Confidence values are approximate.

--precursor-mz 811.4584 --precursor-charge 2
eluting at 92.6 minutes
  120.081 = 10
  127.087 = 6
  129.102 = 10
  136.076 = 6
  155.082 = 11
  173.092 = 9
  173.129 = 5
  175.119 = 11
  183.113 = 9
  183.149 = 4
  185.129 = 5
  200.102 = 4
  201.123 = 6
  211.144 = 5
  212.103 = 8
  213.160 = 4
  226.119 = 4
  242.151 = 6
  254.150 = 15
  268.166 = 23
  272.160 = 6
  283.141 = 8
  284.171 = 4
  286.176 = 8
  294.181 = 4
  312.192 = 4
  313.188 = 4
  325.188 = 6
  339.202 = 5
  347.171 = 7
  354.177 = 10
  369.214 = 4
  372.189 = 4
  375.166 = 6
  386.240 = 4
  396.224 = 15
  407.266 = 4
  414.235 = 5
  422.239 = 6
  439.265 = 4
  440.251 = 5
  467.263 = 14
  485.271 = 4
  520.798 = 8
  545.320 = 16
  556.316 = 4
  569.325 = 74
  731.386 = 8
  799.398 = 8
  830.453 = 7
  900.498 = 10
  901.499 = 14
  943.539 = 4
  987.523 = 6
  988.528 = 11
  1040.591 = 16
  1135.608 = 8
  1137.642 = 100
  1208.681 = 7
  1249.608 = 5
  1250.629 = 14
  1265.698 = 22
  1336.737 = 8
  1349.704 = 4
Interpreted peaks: y1 at 175.119; y4 at 545.320; y6 at 731.386; y7 at 830.453; y8 at 943.539; y9 at 1040.591; y9 2+ at 520.798; y10 at 1137.642; y10 2+ at 569.325; y11 at 1208.681; y12 at 1265.698; y13 at 1336.737; b2 at 173.092; b3 at 286.176; b5 at 414.235; b6 at 485.271; b2-H2O at 155.082; b3-H2O at 268.166; b4-H2O at 339.202; b5-H2O at 396.224; b6-H2O at 467.263; a5 at 386.240; internal PL-CO at 183.149; internal LA at 185.129; internal AGA at 200.102; internal PL at 211.144; internal LV at 213.160; internal GAP at 226.119; internal LAG at 242.151; internal LAGA at 313.188; internal PPLV at 407.266
Best hit: ATLAGAPPLVADAIWR
Chance of being right: 0.99
Close rivals: none found
Mass error: +2.1 ppm; Share of listed intensity explained: 64%; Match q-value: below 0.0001; Measured neutral mass: 1620.902 Da; Order not fixed by the main ion series: A1-T2, A11-D12, A13-W15

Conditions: Derived from Myxococcus xanthus DK 1622. Sample conditions: strain: DK1622 derivative. Protease for the digest: trypsin. Acquisition instrument: Q Exactive.